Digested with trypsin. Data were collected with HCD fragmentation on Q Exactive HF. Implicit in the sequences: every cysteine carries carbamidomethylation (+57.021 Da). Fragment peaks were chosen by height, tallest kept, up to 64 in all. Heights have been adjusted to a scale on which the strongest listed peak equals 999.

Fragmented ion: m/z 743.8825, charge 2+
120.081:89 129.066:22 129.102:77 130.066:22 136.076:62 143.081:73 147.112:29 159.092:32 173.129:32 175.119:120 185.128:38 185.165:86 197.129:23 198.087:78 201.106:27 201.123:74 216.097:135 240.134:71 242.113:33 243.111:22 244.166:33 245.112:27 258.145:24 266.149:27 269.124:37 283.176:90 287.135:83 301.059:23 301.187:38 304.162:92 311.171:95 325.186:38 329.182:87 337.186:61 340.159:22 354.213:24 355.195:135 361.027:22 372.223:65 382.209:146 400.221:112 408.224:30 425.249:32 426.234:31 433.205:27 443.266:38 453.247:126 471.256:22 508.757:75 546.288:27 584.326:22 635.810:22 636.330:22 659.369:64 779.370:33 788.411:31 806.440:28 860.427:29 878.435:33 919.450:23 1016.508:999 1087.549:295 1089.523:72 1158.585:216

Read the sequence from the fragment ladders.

Neutral precursor mass: 1485.750 Da, from m/z 743.8825 at charge 2+.

y series, C-terminal end first, starting from the mass of water plus a proton (19.018):
y1 175.119: +156.101 = R
y2 304.162: +129.043 = E
y3 433.205: +129.043 = E
y4 546.288: +113.083 = L/I
y5 659.369: +113.081 = L/I
y6 788.411: +129.042 = E
y7 919.450: +131.039 = M
y8 1016.508: +97.058 = P
y9 1087.549: +71.041 = A
y10 1158.585: +71.036 = A
Beyond the last y ion, up to the whole peptide (MH+): 328.17 = a gap, not read here

Starting from a proton (1.007), the b series reads from the N-terminus:
b(n) 129.066: +128.059 = a gap that fits Q, or A + G (order open)
b(n) 216.097: +87.031 = S
b(n) 329.182: +113.085 = L/I
b(n) 400.221: +71.039 = A
b(n) 471.256: +71.035 = A

So far the sequence reads [128.059]SLAAPMELLEER, with masses in place of the unread parts. Each L may be isoleucine.

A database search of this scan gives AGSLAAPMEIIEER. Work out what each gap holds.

Gap 128.059 -> AG (128.059)
The whole peptide comes to 1485.750 Da, against 1485.750 measured.

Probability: 99%
Peak labels:
b2+	129.066
internal-AA	143.081
internal-SL-CO	173.129
y1+	175.119
internal-LA	185.128
b3-H2O+	198.087
internal-SL	201.123
b3+	216.097
internal-AAP	240.134
internal-GSL	258.145
y2-NH3+	287.135
a4+	301.187
y2+	304.162
b4-H2O+	311.171
b4+	329.182
a5+	372.223
b5-H2O+	382.209
b5+	400.221
y3+	433.205
b6-H2O+	453.247
b6+	471.256
y8++	508.757
y4+	546.288
y11++	636.330
y5+	659.369
y6+	788.411
y7+	919.450
y8+	1016.508
y9+	1087.549
y10+	1158.585